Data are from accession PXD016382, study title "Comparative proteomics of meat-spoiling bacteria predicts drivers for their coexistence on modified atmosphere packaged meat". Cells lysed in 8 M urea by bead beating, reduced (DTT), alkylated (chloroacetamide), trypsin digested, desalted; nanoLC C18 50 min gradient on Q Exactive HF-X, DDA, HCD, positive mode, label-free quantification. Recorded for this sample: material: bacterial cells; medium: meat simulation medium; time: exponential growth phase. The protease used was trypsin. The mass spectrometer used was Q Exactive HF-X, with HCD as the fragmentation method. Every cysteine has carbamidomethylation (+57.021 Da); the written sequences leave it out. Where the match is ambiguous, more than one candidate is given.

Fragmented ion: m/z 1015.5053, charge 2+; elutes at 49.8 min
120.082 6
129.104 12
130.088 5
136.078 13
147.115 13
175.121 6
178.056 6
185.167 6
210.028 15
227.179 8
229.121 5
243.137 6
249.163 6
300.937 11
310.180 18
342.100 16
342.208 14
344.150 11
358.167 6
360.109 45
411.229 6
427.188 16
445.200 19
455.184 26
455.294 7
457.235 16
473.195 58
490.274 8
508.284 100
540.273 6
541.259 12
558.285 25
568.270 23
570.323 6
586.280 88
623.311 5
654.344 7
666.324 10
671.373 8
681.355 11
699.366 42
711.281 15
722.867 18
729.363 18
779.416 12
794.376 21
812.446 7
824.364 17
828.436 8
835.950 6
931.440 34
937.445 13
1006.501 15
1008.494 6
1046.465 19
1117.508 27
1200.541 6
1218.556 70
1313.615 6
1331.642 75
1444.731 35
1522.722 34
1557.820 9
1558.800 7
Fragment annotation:
147.115  y1
310.180  y2
411.229  y3
508.284  y4
623.311  y5
794.376  y7
931.440  y8
1046.465  y9
1117.508  y10
1218.556  y11
1331.642  y12
666.324  y12²⁺
1444.731  y13
722.867  y13²⁺
1557.820  y14
779.416  y14²⁺
835.950  y15²⁺
360.109  b3
473.195  b4
586.280  b5
699.366  b6
812.446  b7
1522.722  b14
129.104  y1-H2O
130.088  y1-NH3
490.274  y4-H2O
1200.541  y11-H2O
342.100  b3-H2O
455.184  b4-H2O
568.270  b5-H2O
681.355  b6-H2O
445.200  a4
558.285  a5
671.373  a6
1006.501  prec-H2O²⁺
227.179  int(LL)
229.121  int(DL)
342.208  int(DLL)
344.150  int(DDL)
455.294  int(DLLI)
457.235  int(DDLL)
136.078  Y immonium
Matches:
- EDDLLIITADHGNDPTYK, probability 99%
Mods: none; Matched intensity: 83%; Cleavages seen: 14 of 17; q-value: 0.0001; Protein: Phosphopentomutase (deoB, A0A1D2KBN2); Residues: 320-337; Order not fixed by the main ion series: E1-D3, G12-N13